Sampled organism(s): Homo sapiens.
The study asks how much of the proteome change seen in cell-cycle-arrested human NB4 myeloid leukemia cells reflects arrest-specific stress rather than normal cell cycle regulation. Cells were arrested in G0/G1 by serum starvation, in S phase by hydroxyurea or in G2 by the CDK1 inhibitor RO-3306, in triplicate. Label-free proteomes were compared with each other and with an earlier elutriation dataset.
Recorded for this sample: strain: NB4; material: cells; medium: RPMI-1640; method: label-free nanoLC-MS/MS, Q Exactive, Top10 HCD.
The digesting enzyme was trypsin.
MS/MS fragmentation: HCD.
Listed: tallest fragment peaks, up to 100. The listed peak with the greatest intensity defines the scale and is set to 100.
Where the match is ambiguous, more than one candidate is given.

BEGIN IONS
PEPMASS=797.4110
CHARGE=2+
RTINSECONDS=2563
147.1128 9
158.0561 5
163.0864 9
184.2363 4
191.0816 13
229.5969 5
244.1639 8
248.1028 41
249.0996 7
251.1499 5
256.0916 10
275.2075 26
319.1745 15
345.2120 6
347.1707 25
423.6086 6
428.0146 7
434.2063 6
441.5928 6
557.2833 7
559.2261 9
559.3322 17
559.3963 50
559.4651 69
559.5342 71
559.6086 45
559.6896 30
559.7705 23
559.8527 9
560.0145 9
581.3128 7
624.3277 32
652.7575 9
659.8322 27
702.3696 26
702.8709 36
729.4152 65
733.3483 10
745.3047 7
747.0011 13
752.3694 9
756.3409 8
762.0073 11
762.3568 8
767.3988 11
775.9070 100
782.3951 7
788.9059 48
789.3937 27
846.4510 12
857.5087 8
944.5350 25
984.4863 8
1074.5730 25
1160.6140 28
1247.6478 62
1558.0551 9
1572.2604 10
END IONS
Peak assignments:
y1 +K 147.1128
y2 +K 275.2075
y6 729.4152
y7 +K 857.5087
y8 +S 944.5350
y10 +SE 1160.6140
y11 +S 1247.6478
y11^2 624.3277
y13^2 +GV 702.3696
b1 +[+43.0058]-F 191.0816
b2 +G 248.1028
b3 +V 347.1707
b4 +S 434.2063
a1 163.0864
a3 319.1745
y13^2 iso1 702.8709
Assignment: [+43.0058]-FGVSSESKPEEVKK (almost certain)
Modified residues: carbamylation on the N-terminus | Monoisotopic mass: 1592.8046 Da | Error: +1.8 ppm | Intensity explained: 35% | Protein: Nuclear pore complex protein Nup153 (NUP153, P49790) | Organism: Homo sapiens